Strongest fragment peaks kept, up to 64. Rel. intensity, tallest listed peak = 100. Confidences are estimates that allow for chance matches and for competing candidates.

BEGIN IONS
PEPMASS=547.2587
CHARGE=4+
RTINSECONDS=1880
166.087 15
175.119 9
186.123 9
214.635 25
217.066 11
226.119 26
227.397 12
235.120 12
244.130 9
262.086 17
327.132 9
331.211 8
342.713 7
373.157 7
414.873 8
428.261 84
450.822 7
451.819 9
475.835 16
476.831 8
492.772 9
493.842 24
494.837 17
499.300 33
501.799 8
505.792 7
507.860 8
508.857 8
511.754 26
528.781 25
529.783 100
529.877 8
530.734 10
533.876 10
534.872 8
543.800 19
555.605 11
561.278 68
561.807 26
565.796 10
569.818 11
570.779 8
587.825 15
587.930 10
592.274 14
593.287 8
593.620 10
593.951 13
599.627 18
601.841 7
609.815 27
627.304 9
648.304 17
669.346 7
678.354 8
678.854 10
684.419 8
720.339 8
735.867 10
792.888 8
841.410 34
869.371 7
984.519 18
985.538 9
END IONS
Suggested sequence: GSVM[Oxidation]NPNDHPHGGGEGKAPVGR
P(correct): 99%
Monoisotopic mass: 2185.0083 Da
Mass error: -1.2 ppm
Share of listed intensity explained: 46%
Bonds covered: 12 of 21
Protein match: Large ribosomal subunit protein uL2 (rplB, Q04MN3)
Position in protein: 222-243
Taxon: Streptococcus pneumoniae
Measured neutral mass: 2185.006 Da
Order not shown by the fragments: G1-V3, M4-N5, P10-H11, G12-E15, G16-K17, V20-G21
Ion assignments: y_1 (175.12), internal GK (186.12), y_4 2+ (214.64), b_3-H2O (226.12), internal HP (235.12), b_3 (244.13), internal M[Oxidation]N (262.09), internal PND (327.13), y_3 (331.21), y_7 2+ (342.71), b_4-H2O (373.16), y_4 (428.26), y_11 2+ (492.77), y_5 (499.30), y_17 3+ (561.28), y_13 2+ (609.82), y_19 3+ (648.30), y_14-H2O 2+ (669.35), y_14 2+ (678.35), y_14 2+ iso1 (678.85), y_7 (684.42), y_15 2+ (735.87), y_16 2+ (792.89), y_17 2+ (841.41), y_11 (984.52)

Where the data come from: The sample originates from Streptococcus pneumoniae D39. Sample conditions: strain: D39; material: cell lysate; medium: C+Y medium; time: exponential phase (OD600 0.2); extract: GFP-Trap pull-down. Peptides were produced with trypsin as the protease. Measured on Orbitrap Exploris 480.